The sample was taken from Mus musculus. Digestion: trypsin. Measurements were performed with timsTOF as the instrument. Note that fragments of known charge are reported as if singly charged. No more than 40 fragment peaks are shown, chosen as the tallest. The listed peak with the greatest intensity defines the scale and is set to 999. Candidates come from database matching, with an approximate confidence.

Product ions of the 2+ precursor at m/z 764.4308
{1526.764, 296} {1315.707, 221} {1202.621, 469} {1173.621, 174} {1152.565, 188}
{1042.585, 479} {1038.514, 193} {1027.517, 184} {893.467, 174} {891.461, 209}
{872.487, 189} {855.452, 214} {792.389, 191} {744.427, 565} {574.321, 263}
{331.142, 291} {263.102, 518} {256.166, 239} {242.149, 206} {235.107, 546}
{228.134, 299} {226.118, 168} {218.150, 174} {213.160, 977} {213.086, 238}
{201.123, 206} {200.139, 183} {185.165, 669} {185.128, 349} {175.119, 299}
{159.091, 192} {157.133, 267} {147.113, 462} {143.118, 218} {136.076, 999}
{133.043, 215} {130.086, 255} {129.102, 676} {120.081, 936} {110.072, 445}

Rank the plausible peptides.
VLLC[Carbamidomethyl]GLQGLGAEVAK
Confidence: 99%
Other candidates: -

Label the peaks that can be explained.
- 147.113: y1 +K
- 218.150: y2 +A
- 574.321: y6
- 744.427: y8 +GL
- 872.487: y9 +Q
- 1042.585: y11 +GL
- 1202.621: y12 +C[Carbamidomethyl]
- 1315.707: y13 +L
- 213.160: b2 +VL
- 129.102: y1-H2O
- 130.086: y1-NH3
- 200.139: y2-H2O
- 201.123: y2-NH3
- 855.452: y9-NH3
- 185.165: a2
- 228.134: internal GLG
- 242.149: internal LGA
- 331.142: internal LC[Carbamidomethyl]G
- 133.043: Imm-C(cam)

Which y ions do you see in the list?
y1, y2, y6, y8, y9, y11, y12 and y13.